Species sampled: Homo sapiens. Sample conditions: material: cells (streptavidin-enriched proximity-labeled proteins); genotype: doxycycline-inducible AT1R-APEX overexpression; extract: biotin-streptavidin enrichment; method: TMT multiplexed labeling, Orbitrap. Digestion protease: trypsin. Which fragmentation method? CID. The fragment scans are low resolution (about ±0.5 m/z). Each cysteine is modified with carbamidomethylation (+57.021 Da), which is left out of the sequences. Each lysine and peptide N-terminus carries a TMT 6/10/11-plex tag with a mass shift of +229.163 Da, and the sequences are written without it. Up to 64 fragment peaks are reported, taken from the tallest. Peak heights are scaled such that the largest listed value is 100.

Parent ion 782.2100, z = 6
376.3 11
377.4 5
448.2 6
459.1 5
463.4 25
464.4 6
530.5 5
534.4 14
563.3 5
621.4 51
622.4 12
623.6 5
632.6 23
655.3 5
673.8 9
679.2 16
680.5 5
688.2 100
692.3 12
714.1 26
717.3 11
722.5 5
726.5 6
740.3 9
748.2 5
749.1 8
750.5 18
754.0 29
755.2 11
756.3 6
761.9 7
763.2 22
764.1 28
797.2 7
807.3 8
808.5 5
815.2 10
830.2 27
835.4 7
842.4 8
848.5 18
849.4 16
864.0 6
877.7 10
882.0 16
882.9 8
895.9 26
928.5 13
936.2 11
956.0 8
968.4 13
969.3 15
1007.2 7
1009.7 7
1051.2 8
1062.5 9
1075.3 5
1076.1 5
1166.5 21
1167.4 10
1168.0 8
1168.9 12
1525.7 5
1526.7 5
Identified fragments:
- y1 +K, 376.3
- y2 +S, 463.4
- y3 +A, 534.4
- y4 +S, 621.4
- y8++, 530.5
- y11++ +PM[Oxidation]A, 688.2
- y15++, 936.2
- b2 +AF, 448.2
- b3 +D, 563.3
- b4 +E, 692.3
- b5 +D, 807.3
- b8 +EDD, 1166.5
- b11 +PYV, 1525.7
- b19++, 1168.0
- y2 13C, 464.4
- y4 13C, 622.4
- b5 13C, 808.5
- b8 13C, 1167.4
- b11 13C, 1526.7
Top candidate: AFDEDEDDPYVPMRPGVATPLVSSSDYMPM[Oxidation]APQNVSASK, moderate / AFDEDEDDPYVPMRPGVATPLVSSSDYM[Oxidation]PMAPQNVSASK, very low
Species: Homo sapiens